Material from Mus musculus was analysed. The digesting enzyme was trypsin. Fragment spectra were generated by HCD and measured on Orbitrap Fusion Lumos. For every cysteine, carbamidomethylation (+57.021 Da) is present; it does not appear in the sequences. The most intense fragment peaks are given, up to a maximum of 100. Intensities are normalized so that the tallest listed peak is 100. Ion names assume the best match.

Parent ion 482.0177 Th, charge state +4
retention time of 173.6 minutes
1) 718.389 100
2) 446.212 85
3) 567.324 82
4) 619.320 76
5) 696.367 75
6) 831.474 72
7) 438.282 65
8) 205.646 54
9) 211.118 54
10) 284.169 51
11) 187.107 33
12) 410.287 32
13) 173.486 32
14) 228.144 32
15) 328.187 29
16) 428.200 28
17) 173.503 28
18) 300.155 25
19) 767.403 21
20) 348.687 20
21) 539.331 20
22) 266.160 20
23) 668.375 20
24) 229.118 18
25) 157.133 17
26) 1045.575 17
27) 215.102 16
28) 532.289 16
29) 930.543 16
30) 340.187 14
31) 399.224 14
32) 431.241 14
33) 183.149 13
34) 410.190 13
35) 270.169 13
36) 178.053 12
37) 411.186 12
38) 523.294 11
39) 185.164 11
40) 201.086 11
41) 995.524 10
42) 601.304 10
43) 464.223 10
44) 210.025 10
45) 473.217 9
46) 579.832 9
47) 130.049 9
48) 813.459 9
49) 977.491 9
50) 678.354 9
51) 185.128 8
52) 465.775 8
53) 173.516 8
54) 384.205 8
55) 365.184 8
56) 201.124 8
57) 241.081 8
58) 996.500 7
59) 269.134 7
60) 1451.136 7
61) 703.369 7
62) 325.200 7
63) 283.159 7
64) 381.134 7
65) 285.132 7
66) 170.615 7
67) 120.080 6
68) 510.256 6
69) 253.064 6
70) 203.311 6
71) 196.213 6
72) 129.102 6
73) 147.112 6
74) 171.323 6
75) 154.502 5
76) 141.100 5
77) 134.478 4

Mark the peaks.
  120.080 imm(F)
  129.102 y1-H2O
  147.112 y1
  157.133 int AL-CO
  185.128 int AL
  187.107 int VS
  201.086 int EA
  201.124 int LD-CO
  211.118 b2-NH3
  215.102 int DV
  228.144 b2
  229.118 int LD
  266.160 y2-H2O
  284.169 y2
  300.155 int ALD
  325.200 b3
  328.187 int LDV
  340.187 int PLE
  348.687 b6++
  384.205 b7++
  399.224 int ALDV
  410.287 a4
  431.241 y3
  438.282 b4
  465.775 y8++
  473.217 int STFH
  523.294 y9++
  532.289 y4
  539.331 a5
  567.324 b5
  579.832 y10++
  601.304 y5-H2O
  619.320 y5
  668.375 a6
  678.354 b6-H2O
  696.367 b6
  718.389 y6
  767.403 b7
  813.459 y7-H2O
  831.474 y7
  930.543 y8
  977.491 b9-H2O
  995.524 b9
  1045.575 y9

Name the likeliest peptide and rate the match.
{"ARPLEEALDVIVSTFHK": "almost certain, 99%"}

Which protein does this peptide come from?
Protein S100-A4 (S100a4, P07091), residues 2 to 18.

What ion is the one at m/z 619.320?
The peak at m/z 619.320 is the ion y5, which here means the last 5 residues (STFHK), charge 1+.

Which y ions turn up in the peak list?
y1, y2, y3, y4, y5, y6, y7, y8, y9 and y10.

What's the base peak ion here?
mz=718.389; ion=y6; description=the last 6 residues (VSTFHK), charge 1+